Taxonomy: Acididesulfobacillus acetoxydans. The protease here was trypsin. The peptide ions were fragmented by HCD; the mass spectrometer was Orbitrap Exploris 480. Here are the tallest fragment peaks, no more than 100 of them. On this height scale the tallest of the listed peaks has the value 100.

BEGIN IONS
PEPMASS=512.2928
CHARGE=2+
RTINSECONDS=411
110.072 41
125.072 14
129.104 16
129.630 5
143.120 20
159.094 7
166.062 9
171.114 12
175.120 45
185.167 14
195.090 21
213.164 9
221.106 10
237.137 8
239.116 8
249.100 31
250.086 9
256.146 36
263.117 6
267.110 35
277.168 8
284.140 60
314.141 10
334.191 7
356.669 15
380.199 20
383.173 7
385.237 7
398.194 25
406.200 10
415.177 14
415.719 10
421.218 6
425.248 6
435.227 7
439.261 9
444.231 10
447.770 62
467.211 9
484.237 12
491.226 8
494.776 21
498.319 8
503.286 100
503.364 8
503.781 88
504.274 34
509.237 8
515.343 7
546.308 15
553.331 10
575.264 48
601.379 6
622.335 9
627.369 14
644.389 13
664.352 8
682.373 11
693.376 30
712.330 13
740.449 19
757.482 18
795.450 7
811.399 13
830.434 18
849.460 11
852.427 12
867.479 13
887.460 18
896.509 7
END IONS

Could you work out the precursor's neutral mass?
With 1.00728 as the proton mass, (m/z − 1.00728) × 2 = 1022.571 Da.

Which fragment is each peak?
Imm-H: 110.072
y1: 175.120
a2: 239.116
b2-H2O: 249.100
b2: 267.110
b3: 380.199
y3-NH3: 385.237
y7-NH3²⁺: 439.261
y7²⁺: 447.770
b4-H2O: 491.226
y4-NH3: 498.319
p-H2O²⁺: 503.286
p-NH3²⁺: 503.781
b4: 509.237
y4: 515.343
y5-NH3: 627.369
y5: 644.389
y6-NH3: 740.449
y6: 757.482
b7: 849.460

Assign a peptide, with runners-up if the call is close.
EHLEIARR (prob. 0.99)

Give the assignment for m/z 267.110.
The ion b2 gives the peak at m/z 267.110; it corresponds to the first 2 residues (EH), charge 1+.

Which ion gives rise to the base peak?
m/z 503.286, ion p-H2O²⁺, the whole peptide after loss of water.

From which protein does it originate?
L-glutamate gamma-semialdehyde dehydrogenase (DEACI_1914, A0A8S0X513), residues 453 to 460.